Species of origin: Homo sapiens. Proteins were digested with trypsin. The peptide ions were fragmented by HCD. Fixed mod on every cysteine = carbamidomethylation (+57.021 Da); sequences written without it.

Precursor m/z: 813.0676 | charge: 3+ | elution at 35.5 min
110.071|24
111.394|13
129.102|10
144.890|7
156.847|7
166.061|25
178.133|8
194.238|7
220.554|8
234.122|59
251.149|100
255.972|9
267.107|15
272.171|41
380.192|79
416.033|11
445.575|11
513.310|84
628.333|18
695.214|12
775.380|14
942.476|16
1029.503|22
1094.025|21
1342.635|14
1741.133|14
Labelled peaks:
- y_2 +PR, 272.171
- y_4 +QL, 513.310
- y_5 +D, 628.333
- y_7 +QW, 942.476
- y_16^2, 1029.503
- y_17^2 +E, 1094.025
- b_2 +IH, 251.149
- b_3 +E, 380.192
- internal HE, 267.107
- immonium H, 110.071
Plausible peptides:
  IHEVQEEMKNKEQWDQLPR: 90%
Chemical formula: C105H165N31O34S | Mass error: -1.9 ppm | Share of listed intensity explained: 65% | Bonds covered: 6 of 18 | From protein: Ubiquitin conjugation factor E4 B (UBE4B, O95155) | Protein positions: 1048-1066